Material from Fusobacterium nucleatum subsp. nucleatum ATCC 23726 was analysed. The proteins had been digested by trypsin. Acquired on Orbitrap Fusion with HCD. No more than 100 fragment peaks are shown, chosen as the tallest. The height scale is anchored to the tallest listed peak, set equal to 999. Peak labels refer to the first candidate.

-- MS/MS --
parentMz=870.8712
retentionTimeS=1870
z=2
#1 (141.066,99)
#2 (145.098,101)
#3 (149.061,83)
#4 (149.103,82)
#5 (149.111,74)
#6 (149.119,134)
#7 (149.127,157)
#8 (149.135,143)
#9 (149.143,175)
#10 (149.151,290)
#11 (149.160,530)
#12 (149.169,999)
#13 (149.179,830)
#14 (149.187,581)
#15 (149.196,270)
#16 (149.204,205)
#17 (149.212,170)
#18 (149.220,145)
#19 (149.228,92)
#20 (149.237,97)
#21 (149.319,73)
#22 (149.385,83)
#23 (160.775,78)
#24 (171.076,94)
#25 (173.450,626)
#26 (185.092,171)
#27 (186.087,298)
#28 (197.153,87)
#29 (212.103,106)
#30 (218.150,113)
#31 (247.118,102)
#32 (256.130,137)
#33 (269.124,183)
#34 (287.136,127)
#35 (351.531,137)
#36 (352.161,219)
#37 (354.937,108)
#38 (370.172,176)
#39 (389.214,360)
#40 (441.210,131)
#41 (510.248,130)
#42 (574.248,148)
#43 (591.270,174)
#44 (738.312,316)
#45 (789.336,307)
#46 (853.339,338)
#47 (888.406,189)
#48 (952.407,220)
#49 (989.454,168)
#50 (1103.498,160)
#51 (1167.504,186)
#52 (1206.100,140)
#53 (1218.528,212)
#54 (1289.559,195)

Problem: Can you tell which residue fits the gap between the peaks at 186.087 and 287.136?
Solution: The separation is 101.049, consistent with threonine (T) at residue mass 101.048.

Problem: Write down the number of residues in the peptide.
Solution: Length: 18 residues.

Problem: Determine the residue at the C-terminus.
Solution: Lysine, symbol K.

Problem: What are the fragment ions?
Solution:
mz,ion
218.150,y2+
389.214,y4+
591.270,y6+
738.312,y7+
853.339,y8+
952.407,y9+
1167.504,y11+
186.087,b3+
287.136,b4+
574.248,b7+
789.336,b9+
888.406,b10+
989.454,y10-CH4SO+
1103.498,y11-CH4SO+
1218.528,y12-CH4SO+
1289.559,y13-CH4SO+
269.124,b4-H2O+
370.172,b5-H2O+
441.210,b6-H2O+

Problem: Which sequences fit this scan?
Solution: {"GGATTADNTVDM[Oxidation]SDGNAK": "99%"}

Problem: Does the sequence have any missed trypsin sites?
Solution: Count: 0.